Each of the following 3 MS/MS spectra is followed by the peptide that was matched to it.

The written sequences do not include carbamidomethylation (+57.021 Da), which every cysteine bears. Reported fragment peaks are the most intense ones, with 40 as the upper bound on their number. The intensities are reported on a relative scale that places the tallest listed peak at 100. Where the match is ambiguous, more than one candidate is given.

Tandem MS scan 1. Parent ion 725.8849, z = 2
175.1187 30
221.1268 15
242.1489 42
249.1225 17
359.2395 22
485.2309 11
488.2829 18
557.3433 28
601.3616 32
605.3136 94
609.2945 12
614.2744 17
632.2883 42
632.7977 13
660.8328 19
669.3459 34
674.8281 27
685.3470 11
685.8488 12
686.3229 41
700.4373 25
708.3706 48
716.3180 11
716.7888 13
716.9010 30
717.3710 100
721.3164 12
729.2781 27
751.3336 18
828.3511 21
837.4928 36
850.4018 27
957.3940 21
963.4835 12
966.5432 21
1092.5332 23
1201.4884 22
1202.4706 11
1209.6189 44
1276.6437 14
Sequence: LQNEEHVIEALR
Estimated confidence: confident
PTMs: none
Matched intensity: 60%
Bond coverage: 9 of 11
Fragment assignments: {"175.1187": "y1", "359.2395": "y3", "488.2829": "y4", "601.3616": "y5", "700.4373": "y6", "837.4928": "y7", "966.5432": "y8", "1209.6189": "y10", "605.3136": "y10++", "669.3459": "y11++", "242.1489": "b2", "485.2309": "b4", "614.2744": "b5", "751.3336": "b6", "850.4018": "b7", "963.4835": "b8", "1092.5332": "b9", "1276.6437": "b11", "660.8328": "y11-NH3++", "717.3710": "prec-NH3++"}

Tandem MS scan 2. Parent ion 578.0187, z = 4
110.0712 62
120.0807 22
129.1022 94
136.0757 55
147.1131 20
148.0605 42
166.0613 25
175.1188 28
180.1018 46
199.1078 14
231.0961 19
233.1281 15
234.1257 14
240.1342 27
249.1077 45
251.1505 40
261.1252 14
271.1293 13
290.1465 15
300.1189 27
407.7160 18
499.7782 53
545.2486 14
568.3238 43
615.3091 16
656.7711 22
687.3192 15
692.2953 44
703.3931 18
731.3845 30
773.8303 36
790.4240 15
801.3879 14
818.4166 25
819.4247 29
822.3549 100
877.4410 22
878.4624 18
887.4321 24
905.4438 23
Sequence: IHTGEKPYACEECGQAFRR
Estimated confidence: fairly confident
PTMs: only the fixed ones
Matched intensity: 34%
Bond coverage: 6 of 18
Fragment assignments: {"175.1188": "y1", "656.7711": "y10++", "692.2953": "y11++", "773.8303": "y12++", "822.3549": "y13++", "251.1505": "b2", "110.0712": "imm. H", "120.0807": "imm. F", "136.0757": "imm. Y"}

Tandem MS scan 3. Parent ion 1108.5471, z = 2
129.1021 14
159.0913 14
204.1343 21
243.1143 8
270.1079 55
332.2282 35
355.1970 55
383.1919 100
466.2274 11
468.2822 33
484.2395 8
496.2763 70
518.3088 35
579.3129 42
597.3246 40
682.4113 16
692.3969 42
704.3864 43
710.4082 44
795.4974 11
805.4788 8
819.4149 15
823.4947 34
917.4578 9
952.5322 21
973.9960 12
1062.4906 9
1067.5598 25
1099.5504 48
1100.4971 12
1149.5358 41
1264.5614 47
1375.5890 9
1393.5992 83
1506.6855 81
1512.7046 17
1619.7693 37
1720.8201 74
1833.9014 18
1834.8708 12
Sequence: PGDIITLLEDSNEDWWKGK
Estimated confidence: confident
PTMs: none
Matched intensity: 96%
Bond coverage: 14 of 18
Fragment assignments: {"204.1343": "y2", "332.2282": "y3", "518.3088": "y4", "704.3864": "y5", "819.4149": "y6", "1062.4906": "y8", "1149.5358": "y9", "1264.5614": "y10", "1393.5992": "y11", "1506.6855": "y12", "1619.7693": "y13", "1720.8201": "y14", "1833.9014": "y15", "917.4578": "y15++", "973.9960": "y16++", "270.1079": "b3", "383.1919": "b4", "496.2763": "b5", "597.3246": "b6", "710.4082": "b7", "823.4947": "b8", "952.5322": "b9", "1067.5598": "b10", "1512.7046": "b14", "129.1021": "y1-H2O", "1375.5890": "y11-H2O", "579.3129": "b6-H2O", "692.3969": "b7-H2O", "805.4788": "b8-H2O", "355.1970": "a4", "468.2822": "a5", "682.4113": "a7", "795.4974": "a8", "1099.5504": "prec-H2O++", "159.0913": "imm. W"}

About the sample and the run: Fragmented by HCD. These are synthetic peptides, not a digest.